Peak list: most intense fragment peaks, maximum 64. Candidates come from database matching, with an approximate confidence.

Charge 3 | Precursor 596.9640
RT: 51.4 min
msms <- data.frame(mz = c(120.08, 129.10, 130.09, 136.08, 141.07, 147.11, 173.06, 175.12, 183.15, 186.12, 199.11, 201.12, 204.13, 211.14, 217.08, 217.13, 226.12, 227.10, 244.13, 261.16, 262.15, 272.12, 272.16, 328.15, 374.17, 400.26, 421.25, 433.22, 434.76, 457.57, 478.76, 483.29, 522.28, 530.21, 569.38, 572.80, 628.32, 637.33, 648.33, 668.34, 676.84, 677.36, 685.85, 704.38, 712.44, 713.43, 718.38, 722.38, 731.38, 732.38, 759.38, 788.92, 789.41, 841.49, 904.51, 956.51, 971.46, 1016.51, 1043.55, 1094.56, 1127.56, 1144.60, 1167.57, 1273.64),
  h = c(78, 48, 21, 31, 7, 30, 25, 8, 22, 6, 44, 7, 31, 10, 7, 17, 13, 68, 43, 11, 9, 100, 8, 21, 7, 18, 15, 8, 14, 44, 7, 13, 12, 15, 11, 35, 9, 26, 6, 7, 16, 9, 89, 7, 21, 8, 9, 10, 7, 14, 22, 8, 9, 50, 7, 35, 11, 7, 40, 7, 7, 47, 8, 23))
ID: DGVFPETSN(+0.98)EGRVPVGK
Probability correct: 0.99
Competing matches: none found
Mods: deamidation on N9 | Elemental formula: C77H121N21O28 | Error: +0.7 ppm | Intensity explained: 73% | Bonds covered: 12 of 16 | Protein match: Photosystem I reaction center subunit II (psaD, A0A6B7ILQ9)
Peak identities:
mz,ion
272.12,b3
685.85,y13^2+
120.08,imm(F)
227.10,internal-PE
841.49,y8
129.10,y1-H2O
1144.60,y11
199.11,internal-PE-CO
244.13,a3
1043.55,y10
572.80,y11^2+
956.51,y9
204.13,y2
147.11,y1
637.33,y12^2+
173.06,b2
1273.64,y12
759.38,y14^2+
130.09,y1-NH3
712.44,y7
328.15,internal-PET
400.26,y4
676.84,y13-H2O^2+
421.25,y8^2+
530.21,internal-PETSN(+0.98)
522.28,y10^2+
628.32,y12-H2O^2+
374.17,internal-FPE
478.76,y9^2+
186.12,y2-H2O

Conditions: The sample: organism: Undaria pinnatifida; medium: Provasoli enriched seawater; extract: acid-extracted histones, in-gel trypsin digest; method: Orbitrap Astral, data-dependent acquisition. Proteolytic enzyme: trypsin. Ions fragmented via HCD.